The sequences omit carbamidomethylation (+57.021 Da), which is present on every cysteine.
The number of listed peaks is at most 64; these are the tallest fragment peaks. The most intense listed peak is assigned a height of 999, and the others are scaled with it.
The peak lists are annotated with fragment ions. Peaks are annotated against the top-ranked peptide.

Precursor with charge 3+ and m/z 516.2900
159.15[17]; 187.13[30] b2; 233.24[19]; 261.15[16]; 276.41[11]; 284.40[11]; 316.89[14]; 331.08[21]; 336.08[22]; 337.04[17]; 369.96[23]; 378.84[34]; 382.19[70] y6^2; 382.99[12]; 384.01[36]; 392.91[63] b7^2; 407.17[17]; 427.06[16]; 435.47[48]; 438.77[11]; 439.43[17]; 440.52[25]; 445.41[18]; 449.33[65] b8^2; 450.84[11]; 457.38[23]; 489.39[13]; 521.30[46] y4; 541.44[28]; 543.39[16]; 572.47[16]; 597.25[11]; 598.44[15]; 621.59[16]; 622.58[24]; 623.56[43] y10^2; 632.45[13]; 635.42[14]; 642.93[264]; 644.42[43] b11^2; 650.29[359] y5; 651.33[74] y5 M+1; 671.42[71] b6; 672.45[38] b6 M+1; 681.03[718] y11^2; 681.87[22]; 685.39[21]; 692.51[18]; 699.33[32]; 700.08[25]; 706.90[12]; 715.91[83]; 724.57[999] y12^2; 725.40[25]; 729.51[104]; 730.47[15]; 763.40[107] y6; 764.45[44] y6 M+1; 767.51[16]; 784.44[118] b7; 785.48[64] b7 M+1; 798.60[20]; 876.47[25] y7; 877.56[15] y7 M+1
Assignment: VSDKIQLLENM[Oxidation]LK
Confidence: 0.99
Mods: oxidation on M11 | Monoisotopic mass: 1545.8436 Da | Precursor mass error: +2.9 ppm | Share of listed intensity explained: 70% | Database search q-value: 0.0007 | From protein: Phosphoglycerate kinase (PGKS, Q66PT2) | Residues: 208-220 | Observed mass: 1545.848 Da

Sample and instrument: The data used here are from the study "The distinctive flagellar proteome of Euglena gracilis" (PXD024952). The sample was sourced from Euglena gracilis. Proteomic study of the flagella and pellicle of the photosynthetic protist Euglena gracilis. Isolated flagellar and pellicle fractions were each compared with whole cell lysate, three replicates each, to find proteins enriched in each fraction. Flagella released by ethanol treatment and collected by differential centrifugation; pellicle isolated by sonication and sucrose gradient; whole cell lysate by sonication. Short in-gel SDS-PAGE with tryptic digest; nano LC-MS/MS on Orbitrap Velos Pro. The sample: strain: Z1; medium: Hutner's medium; material: flagellar fraction. The protease here was trypsin. Instrument used: LTQ Orbitrap Velos. Fragmentation used: CID. MS2 resolution: low (0.5 m/z tolerance).